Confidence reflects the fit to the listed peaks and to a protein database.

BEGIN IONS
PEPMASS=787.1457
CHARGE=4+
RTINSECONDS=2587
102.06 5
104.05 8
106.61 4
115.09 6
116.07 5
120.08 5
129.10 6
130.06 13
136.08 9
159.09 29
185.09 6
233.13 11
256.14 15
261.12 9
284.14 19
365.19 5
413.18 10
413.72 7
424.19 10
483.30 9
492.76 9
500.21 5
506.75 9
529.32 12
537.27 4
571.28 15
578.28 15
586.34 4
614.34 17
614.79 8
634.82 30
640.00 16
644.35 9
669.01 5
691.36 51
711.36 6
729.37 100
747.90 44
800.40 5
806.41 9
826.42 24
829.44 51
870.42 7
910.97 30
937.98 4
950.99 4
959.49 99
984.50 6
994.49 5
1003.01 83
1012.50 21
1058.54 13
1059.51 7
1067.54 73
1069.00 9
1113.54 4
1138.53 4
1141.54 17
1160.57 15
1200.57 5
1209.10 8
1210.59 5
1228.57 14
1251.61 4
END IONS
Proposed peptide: GRVGLMDPWESPYYIILNANPDDRTPR (very high)
Molecular formula: C140H213N39O42S; Bond coverage: 15 of 26; Protein: Prepilin-type N-terminal cleavage/methylation domain-containing protein (Amuc_0745, B2UQ46); Location: 144-170; Measured neutral mass: 3144.554 Da
Ion assignments: 102.06 [immonium E] | 104.05 [immonium M] | 136.08 [immonium Y] | 159.09 [immonium W] | 185.09 [int SP] | 233.13 [int PY-CO] | 256.14 [int PW-CO] | 261.12 [int PY] | 284.14 [int PW] | 365.19 [b7²⁺] | 413.18 [int PWE] | 413.72 [b8²⁺] | 424.19 [int PYY] | 483.30 [b5] | 500.21 [int PWES] | 506.75 [b9²⁺] | 529.32 [y4] | 537.27 [int PYYI] | 571.28 [b10²⁺] | 578.28 [y10²⁺] | 614.34 [b6] | 614.79 [b11²⁺] | 634.82 [y11²⁺] | 640.00 [y16³⁺] | 644.35 [y5] | 669.01 [y17³⁺] | 691.36 [y12²⁺] | 711.36 [b7-H2O] | 729.37 [b7] | 747.90 [y13²⁺] | 806.41 [y20³⁺] | 826.42 [b8] | 829.44 [y14²⁺] | 910.97 [y15²⁺] | 950.99 [y16-NH3²⁺] | 959.49 [y16²⁺] | 984.50 [a9] | 994.49 [b9-H2O] | 1003.01 [y17²⁺] | 1012.50 [b9] | 1067.54 [y18²⁺] | 1113.54 [a10] | 1138.53 [y10-NH3] | 1141.54 [b10] | 1160.57 [y19²⁺] | 1209.10 [y20²⁺] | 1228.57 [b11] | 1251.61 [b22²⁺]

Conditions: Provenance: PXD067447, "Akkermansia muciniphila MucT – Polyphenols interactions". The sample was prepared from Akkermansia muciniphila ATCC BAA-835. Sample conditions: strain: MucT (ATCC BAA-835); material: cells; medium: basal medium; treatment: vehicle control; time: 12 h. Enzyme used for proteolysis: trypsin. Instrument and fragmentation method: Orbitrap Exploris 480, HCD.